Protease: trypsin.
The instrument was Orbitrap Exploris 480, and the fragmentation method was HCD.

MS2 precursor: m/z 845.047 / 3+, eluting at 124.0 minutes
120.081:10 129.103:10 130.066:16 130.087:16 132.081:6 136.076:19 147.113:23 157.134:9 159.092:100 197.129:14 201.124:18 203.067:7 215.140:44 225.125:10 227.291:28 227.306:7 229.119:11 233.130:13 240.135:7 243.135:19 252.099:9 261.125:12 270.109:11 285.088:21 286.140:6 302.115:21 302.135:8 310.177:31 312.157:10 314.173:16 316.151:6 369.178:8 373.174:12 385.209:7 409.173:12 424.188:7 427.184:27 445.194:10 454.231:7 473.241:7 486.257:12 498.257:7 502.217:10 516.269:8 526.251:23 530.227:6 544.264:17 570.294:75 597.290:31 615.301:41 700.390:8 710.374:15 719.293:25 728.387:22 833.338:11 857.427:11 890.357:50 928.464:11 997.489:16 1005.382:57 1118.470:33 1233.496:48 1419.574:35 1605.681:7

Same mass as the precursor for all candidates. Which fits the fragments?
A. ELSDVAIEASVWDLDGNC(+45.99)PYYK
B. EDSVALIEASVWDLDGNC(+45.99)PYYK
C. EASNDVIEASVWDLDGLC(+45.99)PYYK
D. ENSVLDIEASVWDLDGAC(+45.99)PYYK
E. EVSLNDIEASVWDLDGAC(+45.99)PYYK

Pick A, ELSDVAIEASVWDLDGNC(+45.99)PYYK. The b and y ions that match come to 19 for A, 17 for B, 6 for C, 5 for D and 7 for E.

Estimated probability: 0.99
Peak identities: y1 at 147.113, y2 at 310.177, y3 at 473.241, y4 at 570.294, y5 at 719.293, y6 at 833.338, y7 at 890.357, y8 at 1005.382, y9 at 1118.470, y10 at 1233.496, y11 at 1419.574, y13 at 1605.681, b2 at 243.135, b4 at 445.194, b5 at 544.264, b6 at 615.301, b7 at 728.387, b8 at 857.427, b9 at 928.464, y1-H2O at 129.103, y1-NH3 at 130.087, b2-H2O at 225.125, b3-H2O at 312.157, b4-H2O at 427.184, b5-H2O at 526.251, b6-H2O at 597.290, b7-H2O at 710.374, b10-H2O at 997.489, a2 at 215.140, a5 at 516.269, a7 at 700.390, internal LS at 201.124, internal SD at 203.067, internal DL at 229.119, internal PY-CO at 233.130, internal PY at 261.125, internal DVA at 286.140, internal WD at 302.115, internal SDV at 302.135, internal AIE at 314.173, internal LSD at 316.151, internal SDVA at 373.174, internal AIEA at 385.209, internal PYY at 424.188, internal WDLD at 530.227, imm(Y) at 136.076, imm(W) at 159.092